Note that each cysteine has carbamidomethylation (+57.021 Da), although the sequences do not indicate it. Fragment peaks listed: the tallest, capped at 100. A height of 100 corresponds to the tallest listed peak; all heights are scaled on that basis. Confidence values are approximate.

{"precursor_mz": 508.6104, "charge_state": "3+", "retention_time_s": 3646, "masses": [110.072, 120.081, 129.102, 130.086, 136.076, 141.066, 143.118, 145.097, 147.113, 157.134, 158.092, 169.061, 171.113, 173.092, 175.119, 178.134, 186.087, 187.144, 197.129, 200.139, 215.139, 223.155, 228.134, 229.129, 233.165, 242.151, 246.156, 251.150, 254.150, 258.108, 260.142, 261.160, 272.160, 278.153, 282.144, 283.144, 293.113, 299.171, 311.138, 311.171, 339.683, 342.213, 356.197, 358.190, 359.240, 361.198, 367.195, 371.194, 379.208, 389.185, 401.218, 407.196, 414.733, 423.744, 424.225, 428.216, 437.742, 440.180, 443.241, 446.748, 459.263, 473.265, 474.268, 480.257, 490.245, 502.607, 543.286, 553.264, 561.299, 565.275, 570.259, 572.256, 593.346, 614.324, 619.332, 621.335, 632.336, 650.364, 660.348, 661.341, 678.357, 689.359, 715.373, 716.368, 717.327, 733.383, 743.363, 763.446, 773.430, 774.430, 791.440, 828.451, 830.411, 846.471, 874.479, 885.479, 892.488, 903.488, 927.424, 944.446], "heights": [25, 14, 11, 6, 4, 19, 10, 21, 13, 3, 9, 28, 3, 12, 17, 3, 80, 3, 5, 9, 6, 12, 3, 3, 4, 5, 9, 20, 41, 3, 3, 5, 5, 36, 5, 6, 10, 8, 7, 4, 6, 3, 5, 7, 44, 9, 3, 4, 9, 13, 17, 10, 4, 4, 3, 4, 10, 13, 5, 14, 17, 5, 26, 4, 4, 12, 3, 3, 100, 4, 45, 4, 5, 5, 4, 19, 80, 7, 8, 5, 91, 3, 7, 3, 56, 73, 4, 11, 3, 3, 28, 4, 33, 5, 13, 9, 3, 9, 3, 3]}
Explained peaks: nothing assigned
Rank 1: unidentified

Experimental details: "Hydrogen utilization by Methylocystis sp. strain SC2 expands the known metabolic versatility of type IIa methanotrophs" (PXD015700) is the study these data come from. Sample from Methylocystis hydrogenophila. Experimental condition: strain: SC2; material: cells. Proteolytic enzyme: trypsin. Note that the instrument was Q Exactive.